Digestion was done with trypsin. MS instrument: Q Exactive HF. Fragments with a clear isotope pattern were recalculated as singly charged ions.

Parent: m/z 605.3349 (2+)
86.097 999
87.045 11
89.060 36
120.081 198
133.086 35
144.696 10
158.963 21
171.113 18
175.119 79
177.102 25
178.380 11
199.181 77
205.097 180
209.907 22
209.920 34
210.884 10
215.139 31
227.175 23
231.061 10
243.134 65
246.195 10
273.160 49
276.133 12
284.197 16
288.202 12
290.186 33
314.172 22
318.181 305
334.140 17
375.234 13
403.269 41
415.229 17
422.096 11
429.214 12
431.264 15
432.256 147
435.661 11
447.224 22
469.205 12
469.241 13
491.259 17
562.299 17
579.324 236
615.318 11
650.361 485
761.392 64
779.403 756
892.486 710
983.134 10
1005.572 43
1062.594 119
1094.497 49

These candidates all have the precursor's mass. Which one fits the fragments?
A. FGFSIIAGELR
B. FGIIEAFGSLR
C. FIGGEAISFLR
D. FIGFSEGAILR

Answer: B

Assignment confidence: 99%
Marked peaks:
175.119 → y(1)
288.202 → y(2)
375.234 → y(3)
432.256 → y(4)
579.324 → y(5)
650.361 → y(6)
779.403 → y(7)
892.486 → y(8)
1005.572 → y(9)
1062.594 → y(10)
205.097 → b(2)
318.181 → b(3)
431.264 → b(4)
415.229 → y(4)-NH3
562.299 → y(5)-NH3
761.392 → y(7)-H2O
177.102 → a(2)
290.186 → a(3)
403.269 → a(4)
171.113 → internal GI
199.181 → internal II-CO
215.139 → internal IE-CO
227.175 → internal II
243.134 → internal IE
276.133 → internal AFG
284.197 → internal GII
314.172 → internal IEA
86.097 → L/I immonium
120.081 → F immonium